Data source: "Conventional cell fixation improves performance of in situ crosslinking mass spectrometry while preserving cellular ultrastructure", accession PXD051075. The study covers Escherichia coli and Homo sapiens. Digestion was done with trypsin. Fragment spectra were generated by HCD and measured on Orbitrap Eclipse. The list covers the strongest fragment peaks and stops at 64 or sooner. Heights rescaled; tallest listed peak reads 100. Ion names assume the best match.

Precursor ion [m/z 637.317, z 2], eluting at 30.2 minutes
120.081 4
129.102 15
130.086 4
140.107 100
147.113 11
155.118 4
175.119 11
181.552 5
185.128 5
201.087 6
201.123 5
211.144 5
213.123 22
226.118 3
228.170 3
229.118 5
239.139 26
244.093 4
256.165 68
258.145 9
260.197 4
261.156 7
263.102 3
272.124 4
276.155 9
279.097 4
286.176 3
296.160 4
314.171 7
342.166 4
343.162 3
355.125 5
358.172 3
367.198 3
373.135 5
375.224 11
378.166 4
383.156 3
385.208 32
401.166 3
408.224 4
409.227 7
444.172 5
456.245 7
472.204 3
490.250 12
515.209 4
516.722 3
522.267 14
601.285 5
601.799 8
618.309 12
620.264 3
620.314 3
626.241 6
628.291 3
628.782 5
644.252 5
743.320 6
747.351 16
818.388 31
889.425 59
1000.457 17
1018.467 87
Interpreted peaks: 147.11 = y1 +K | 276.16 = y2 +E | 375.22 = y3 +V | 490.25 = y4 +D | 618.31 = y5 +Q | 747.35 = y6 +E | 818.39 = y7 +A | 889.43 = y8 +A | 1018.47 = y9 +E | 601.80 = y10++ +K(+56.03) | 256.17 = b2 +AK(+56.03) | 385.21 = b3 +E | 456.25 = b4 +A | 129.10 = y1-H2O | 130.09 = y1-NH3 | 258.15 = y2-H2O | 601.29 = y5-NH3 | 1000.46 = y9-H2O | 239.14 = b2-NH3 | 367.20 = b3-H2O | 228.17 = a2 | 201.09 = internal EA | 201.12 = internal VE-CO | 229.12 = internal VE | 244.09 = internal QD | 272.12 = internal EAA | 286.18 = internal K(+56.03)E-CO | 296.16 = internal K(+56.03)E-H2O | 314.17 = internal K(+56.03)E | 343.16 = internal QDV | 355.13 = internal EQD-H2O | 373.14 = internal EQD | 401.17 = internal EAAE | 444.17 = internal AEQD | 472.20 = internal EQDV
Possible sequences:
1. AK(+56.03)EAAEQDVEK	good, 90%
Modified residues: propionylation on K2 | Theoretical neutral mass: 1272.6198 Da | Matched intensity: 66% | Backbone bonds with an ion: 10 of 10 | Measured neutral mass: 1272.619 Da